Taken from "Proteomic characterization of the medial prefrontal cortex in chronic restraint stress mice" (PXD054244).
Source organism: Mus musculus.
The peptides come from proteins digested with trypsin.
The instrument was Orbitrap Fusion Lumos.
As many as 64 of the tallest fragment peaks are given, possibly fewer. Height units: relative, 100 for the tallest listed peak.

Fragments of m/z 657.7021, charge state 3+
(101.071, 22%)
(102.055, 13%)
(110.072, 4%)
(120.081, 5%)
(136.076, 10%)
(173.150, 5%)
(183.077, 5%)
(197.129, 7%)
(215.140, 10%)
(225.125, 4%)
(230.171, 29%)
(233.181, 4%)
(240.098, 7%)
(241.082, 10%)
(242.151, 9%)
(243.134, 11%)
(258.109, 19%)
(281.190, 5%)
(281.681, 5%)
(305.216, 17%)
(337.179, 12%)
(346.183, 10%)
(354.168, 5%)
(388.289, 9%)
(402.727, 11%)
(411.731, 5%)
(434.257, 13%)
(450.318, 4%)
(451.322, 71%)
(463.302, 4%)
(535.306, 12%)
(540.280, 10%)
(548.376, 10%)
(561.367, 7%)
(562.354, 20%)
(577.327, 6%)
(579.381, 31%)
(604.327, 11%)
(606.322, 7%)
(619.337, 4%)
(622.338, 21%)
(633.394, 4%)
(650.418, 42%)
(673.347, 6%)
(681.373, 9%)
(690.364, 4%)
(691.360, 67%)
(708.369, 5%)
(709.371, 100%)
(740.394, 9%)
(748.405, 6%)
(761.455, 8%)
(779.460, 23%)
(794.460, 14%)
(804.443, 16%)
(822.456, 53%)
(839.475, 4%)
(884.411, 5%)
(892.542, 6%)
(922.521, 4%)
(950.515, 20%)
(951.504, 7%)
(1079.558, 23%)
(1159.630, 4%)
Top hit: (tmtpro)-ETSSLQELEAQK(tmtpro)
Match probability: 0.99
Calculated mass: 1970.0817 Da
Precursor error: +1.4 ppm
Explained intensity: 75%
Source protein: Epidermal growth factor receptor substrate 15-like 1 (Eps15l1, Q60902)
Measured neutral mass: 1970.084 Da
Order taken from the database: none
Labelled peaks:
(101.071, 22%) "imm Q"
(102.055, 13%) "imm E"
(110.072, 4%) "n/a"
(120.081, 5%) "n/a"
(136.076, 10%) "n/a"
(173.150, 5%) "n/a"
(183.077, 5%) "n/a"
(197.129, 7%) "n/a"
(215.140, 10%) "int. EL-CO"
(225.125, 4%) "int. EL-H2O"
(230.171, 29%) "n/a"
(233.181, 4%) "n/a"
(240.098, 7%) "int. QE-H2O"
(241.082, 10%) "n/a"
(242.151, 9%) "int. LQ"
(243.134, 11%) "int. EL"
(258.109, 19%) "int. QE"
(281.190, 5%) "n/a"
(281.681, 5%) "y2-NH3^2"
(305.216, 17%) "whole tag"
(337.179, 12%) "n/a"
(346.183, 10%) "n/a"
(354.168, 5%) "n/a"
(388.289, 9%) "n/a"
(402.727, 11%) "n/a"
(411.731, 5%) "n/a"
(434.257, 13%) "b1"
(450.318, 4%) "n/a"
(451.322, 71%) "y1"
(463.302, 4%) "n/a"
(535.306, 12%) "b2"
(540.280, 10%) "n/a"
(548.376, 10%) "n/a"
(561.367, 7%) "y2-H2O"
(562.354, 20%) "y2-NH3"
(577.327, 6%) "n/a"
(579.381, 31%) "y2"
(604.327, 11%) "b3-H2O"
(606.322, 7%) "n/a"
(619.337, 4%) "n/a"
(622.338, 21%) "b3"
(633.394, 4%) "y3-NH3"
(650.418, 42%) "y3"
(673.347, 6%) "n/a"
(681.373, 9%) "a4"
(690.364, 4%) "n/a"
(691.360, 67%) "b4-H2O"
(708.369, 5%) "n/a"
(709.371, 100%) "b4"
(740.394, 9%) "n/a"
(748.405, 6%) "n/a"
(761.455, 8%) "y4-H2O"
(779.460, 23%) "y4"
(794.460, 14%) "a5"
(804.443, 16%) "b5-H2O"
(822.456, 53%) "b5"
(839.475, 4%) "n/a"
(884.411, 5%) "n/a"
(892.542, 6%) "y5"
(922.521, 4%) "a6"
(950.515, 20%) "b6"
(951.504, 7%) "n/a"
(1079.558, 23%) "b7"
(1159.630, 4%) "n/a"